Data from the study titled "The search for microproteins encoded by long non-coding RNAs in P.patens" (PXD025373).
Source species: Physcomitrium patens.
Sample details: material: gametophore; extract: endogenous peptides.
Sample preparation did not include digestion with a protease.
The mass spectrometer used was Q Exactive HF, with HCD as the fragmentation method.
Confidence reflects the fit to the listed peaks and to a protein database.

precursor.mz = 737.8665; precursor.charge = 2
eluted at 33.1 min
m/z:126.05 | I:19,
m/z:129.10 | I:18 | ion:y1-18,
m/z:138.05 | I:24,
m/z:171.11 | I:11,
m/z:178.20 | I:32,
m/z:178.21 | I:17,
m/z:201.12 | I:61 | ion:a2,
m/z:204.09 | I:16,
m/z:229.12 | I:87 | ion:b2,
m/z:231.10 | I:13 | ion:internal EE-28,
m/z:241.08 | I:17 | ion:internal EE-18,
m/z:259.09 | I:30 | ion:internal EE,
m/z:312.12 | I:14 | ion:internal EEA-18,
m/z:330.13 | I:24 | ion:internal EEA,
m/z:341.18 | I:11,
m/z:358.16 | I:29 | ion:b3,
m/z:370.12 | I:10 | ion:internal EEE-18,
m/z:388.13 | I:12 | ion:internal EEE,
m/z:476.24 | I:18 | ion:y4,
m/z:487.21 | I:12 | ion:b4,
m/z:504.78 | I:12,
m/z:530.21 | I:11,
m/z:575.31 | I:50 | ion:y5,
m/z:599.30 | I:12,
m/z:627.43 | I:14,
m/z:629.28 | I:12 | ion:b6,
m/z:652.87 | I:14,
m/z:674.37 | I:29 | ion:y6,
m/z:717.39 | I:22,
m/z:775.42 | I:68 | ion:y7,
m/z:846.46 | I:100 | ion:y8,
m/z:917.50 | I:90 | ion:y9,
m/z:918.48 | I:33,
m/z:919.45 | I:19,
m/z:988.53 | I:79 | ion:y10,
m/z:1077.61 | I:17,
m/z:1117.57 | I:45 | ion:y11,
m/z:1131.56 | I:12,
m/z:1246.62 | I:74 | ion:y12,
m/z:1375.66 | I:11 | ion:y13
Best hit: VEEEAAATVVEEAK
Est. probability: 99%
Mods: none
Chemical formula: C62H103N15O26
Calculated monoisotopic mass: 1473.7199 Da
Precursor mass error: -1.0 ppm
Matched intensity: 75%
Neutral mass: 1473.718 Da
Residues whose order the peaks leave open: E11-K14